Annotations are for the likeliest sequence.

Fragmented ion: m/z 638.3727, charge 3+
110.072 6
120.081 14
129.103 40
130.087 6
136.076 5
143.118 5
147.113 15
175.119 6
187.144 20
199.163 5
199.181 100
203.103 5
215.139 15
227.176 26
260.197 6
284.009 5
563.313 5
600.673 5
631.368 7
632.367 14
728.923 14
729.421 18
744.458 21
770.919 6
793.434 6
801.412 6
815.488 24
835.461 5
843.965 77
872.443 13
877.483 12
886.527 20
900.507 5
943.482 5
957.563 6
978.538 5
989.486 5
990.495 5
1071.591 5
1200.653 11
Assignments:
147.113 → y1
260.197 → y2
187.144 → y3 2+
631.368 → y5
744.458 → y6
815.488 → y7
886.527 → y8
957.563 → y9
1071.591 → y10
1200.653 → y11
728.923 → y13 2+
793.434 → y14 2+
843.965 → y15 2+
900.507 → y16 2+
600.673 → y16 3+
227.176 → b2
770.919 → b14 2+
129.103 → y1-H2O
130.087 → y1-NH3
835.461 → y15-NH3 2+
199.181 → a2
632.367 → prec-H2O 3+
215.139 → int. IT
729.421 → y13 2+ 13C
Proposed peptides:
  LITEKKENAAALEELLK - very strong
PTMs: none; Chemical formula: C85H149N21O28; Calculated mass: 1912.0881 Da; Matched intensity: 82%; Protein's organism: Homo sapiens; Order not fixed by the main ion series: none

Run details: Sample origin: Homo sapiens. Peptides were generated by digestion with trypsin. Precursor fragmentation: HCD.